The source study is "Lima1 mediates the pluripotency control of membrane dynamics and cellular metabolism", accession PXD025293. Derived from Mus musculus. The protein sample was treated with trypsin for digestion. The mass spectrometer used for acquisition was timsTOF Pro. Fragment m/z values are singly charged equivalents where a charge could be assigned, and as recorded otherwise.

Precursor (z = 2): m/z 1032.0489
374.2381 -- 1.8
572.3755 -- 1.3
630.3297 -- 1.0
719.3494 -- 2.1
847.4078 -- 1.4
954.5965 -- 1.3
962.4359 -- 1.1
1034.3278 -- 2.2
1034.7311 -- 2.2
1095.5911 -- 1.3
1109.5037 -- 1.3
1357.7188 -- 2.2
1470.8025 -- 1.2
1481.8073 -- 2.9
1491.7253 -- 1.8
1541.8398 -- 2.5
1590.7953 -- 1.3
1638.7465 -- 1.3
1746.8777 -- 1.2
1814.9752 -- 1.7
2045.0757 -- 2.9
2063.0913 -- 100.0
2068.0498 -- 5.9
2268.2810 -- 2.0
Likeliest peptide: TFYGLHQDFPSVVVVGLGK
Estimated confidence: 0.90
Competing matches: none in contention
Modifications: none; Chemical formula: C98H147N23O26; Monoisotopic mass: 2062.0888 Da; Mass error: -2.7 ppm; From protein: Cytosol aminopeptidase (Lap3, Q9CPY7); Measured neutral mass: 2062.083 Da; Stretches of unproven order: T1-F2, Y3-L5, P10-V13, L17-K19
Assigned peaks: y4 at 374.2381, y6 at 572.3755, y10 at 954.5965, y14 at 1481.8073, y17 at 1814.9752, b6 at 719.3494, b7 at 847.4078, b8 at 962.4359, b9 at 1109.5037, b13 at 1491.7253, b14 at 1590.7953, b16 at 1746.8777, parent at 2063.0913